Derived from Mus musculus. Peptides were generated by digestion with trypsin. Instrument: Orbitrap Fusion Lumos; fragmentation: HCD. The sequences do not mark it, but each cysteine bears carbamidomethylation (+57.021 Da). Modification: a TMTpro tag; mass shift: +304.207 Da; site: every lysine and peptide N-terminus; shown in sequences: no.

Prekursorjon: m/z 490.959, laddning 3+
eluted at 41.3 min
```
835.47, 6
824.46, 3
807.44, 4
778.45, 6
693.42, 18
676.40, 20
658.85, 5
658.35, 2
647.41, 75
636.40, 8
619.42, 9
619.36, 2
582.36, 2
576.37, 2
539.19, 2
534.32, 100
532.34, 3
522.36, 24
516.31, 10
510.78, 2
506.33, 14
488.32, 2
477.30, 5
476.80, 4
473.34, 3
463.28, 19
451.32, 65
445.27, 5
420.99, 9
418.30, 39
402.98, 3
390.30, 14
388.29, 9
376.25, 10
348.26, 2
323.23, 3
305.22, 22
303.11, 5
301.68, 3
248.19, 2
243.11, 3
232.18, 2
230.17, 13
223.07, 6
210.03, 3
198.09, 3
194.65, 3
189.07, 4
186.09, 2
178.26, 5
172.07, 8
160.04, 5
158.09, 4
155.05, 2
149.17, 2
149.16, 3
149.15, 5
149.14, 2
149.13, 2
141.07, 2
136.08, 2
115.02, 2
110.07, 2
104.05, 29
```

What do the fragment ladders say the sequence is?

A neutral mass of 1469.855 Da follows from the precursor at m/z 490.959 with charge 3+.

The y-ion series, read from the C-terminus, with a start of 19.018 (water plus a proton):
y1 451.32: +432.30 = K(+304.21)
y2 522.36: +71.04 = A
y3 636.40: +114.04 = N
y4 693.42: +57.02 = G
y5 824.46: +131.04 = M
What remains between the final y ion and the whole peptide (MH+)? 646.40 = maybe R + W, after taking off the terminal +304.21; order not shown

Beginning at a proton (1.007), read the b ions from the N-terminus:
b1 376.25: +375.24 = A with the terminal +304.21
b2 463.28: +87.03 = S
b3 534.32: +71.04 = A
b4 647.41: +113.09 = L/I
b5 778.45: +131.04 = M
b6 835.47: +57.02 = G
End of the b ladder to MH+ - H2O: 617.38 = a gap that this step does not resolve

Spectrum assigned to ASAIMGNAK (calc. 1469.852 Da). Caveat: nothing in these steps tells L from I.

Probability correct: 0.99
Identified fragments: 104.05 = imm M; 158.09 = NA-28 internal; 172.07 = GN internal; 186.09 = NA internal; 189.07 = MG internal; 243.11 = GNA internal; 303.11 = MGN internal; 305.22 = whole tag; 348.26 = a1; 376.25 = b1; 445.27 = b2-18; 451.32 = y1; 463.28 = b2; 506.33 = a3; 516.31 = b3-18; 522.36 = y2; 534.32 = b3; 636.40 = y3; 647.41 = b4; 676.40 = y4-17; 693.42 = y4; 778.45 = b5; 807.44 = y5-17; 824.46 = y5; 835.47 = b6